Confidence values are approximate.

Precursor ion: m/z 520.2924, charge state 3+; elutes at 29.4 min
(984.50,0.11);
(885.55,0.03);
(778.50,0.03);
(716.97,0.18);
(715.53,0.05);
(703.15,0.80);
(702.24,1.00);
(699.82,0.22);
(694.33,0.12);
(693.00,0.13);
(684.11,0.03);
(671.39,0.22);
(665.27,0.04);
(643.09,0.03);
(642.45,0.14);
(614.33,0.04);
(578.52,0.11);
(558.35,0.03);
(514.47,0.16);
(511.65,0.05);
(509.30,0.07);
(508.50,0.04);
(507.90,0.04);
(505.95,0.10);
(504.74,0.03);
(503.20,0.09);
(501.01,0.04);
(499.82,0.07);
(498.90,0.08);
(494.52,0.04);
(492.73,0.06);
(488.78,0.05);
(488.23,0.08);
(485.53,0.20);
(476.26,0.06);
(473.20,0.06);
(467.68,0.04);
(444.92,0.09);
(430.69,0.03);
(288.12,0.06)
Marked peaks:
| m/z | ion |
|---|---|
| 444.92 | b5²⁺ |
| 473.20 | b6²⁺ |
| 492.73 | y9²⁺ |
| 514.47 | precursor-H2O³⁺ |
| 558.35 | b2-NH3 |
| 578.52 | b8²⁺ |
| 614.33 | y5 |
| 642.45 | b9²⁺ |
| 671.39 | y6 |
| 693.00 | b10²⁺ |
| 984.50 | y9 |
Sequence: (+304.21)-NRPSEGPLQTR, very high
Formula: C59[13C]7H112N20[15N]2O21
Precursor error: +0.4 ppm
Explained intensity: 24%
Bonds covered: 6 of 10
Precursor neutral mass: 1557.855 Da
Specificity: one end was not made by the enzyme

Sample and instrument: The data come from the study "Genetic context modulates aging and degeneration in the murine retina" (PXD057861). The sample under study is from Mus musculus. Half retinas extracted in methanol:acetonitrile:water, protein pellets resolubilized, reduced, alkylated, trypsin digested, C18 cleaned, TMTpro 16-plex labelled with pooled carrier; nanoLC 180 min on Orbitrap Eclipse with FAIMS, SPS MS3 real-time search, positive mode. Recorded for this sample: material: retina; mixed conditions: nine mouse strains at 4, 12 and 18 months, both sexes, plus pooled carrier channel. The digesting enzyme was trypsin. Precursors were fragmented using CID; instrument: Orbitrap Eclipse. Fragment masses are of low resolution, good to about 0.5 m/z.